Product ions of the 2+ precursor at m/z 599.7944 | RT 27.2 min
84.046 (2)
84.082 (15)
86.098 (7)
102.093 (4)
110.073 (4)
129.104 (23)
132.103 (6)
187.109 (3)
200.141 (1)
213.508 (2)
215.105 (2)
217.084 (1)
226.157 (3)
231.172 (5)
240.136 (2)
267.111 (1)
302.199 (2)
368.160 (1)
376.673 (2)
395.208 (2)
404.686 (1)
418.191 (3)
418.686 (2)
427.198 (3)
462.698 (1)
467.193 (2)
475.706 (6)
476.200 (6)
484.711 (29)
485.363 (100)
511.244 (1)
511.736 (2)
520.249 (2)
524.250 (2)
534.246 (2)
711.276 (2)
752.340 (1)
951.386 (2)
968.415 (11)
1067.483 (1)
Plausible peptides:
1. KEHENNTDVL [99%]
Calculated mass: 1197.5626 Da
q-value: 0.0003
Source protein: Kinesin-like protein KIF20B (KIF20B, Q96Q89)
Location: 1429-1438
Precursor neutral mass: 1197.574 Da
Order taken from the database: K1-H3
What each peak is:
y1+ +L	132.103
y2+ +V	231.172
b3+ +KEH	395.208
b4+ +E	524.250
b6+ +NN	752.340
b6++	376.673
b7++ +T	427.198
b8+ +D	968.415
b8++	484.711
b9+ +V	1067.483
b9++	534.246
b2-H2O+	240.136
b6-NH3++	368.160
b7-H2O++	418.191
b7-NH3++	418.686
b8-NH3+	951.386
b8-H2O++	475.706
b8-NH3++	476.200
imm. E-H2O	84.046
imm. K-NH3	84.082
imm. L/I	86.098
imm. H	110.073

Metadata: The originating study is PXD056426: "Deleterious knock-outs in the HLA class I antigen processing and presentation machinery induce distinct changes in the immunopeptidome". Source organism: Homo sapiens. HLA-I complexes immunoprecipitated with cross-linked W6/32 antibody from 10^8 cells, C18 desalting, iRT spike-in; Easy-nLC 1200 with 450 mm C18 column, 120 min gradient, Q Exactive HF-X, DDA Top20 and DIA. Sample conditions: strain: HAP1; material: cultured cells; extract: HLA class I immunopeptides (W6/32 immunoprecipitation). Digestion: none; peptides measured without protease treatment. Which fragmentation method? HCD.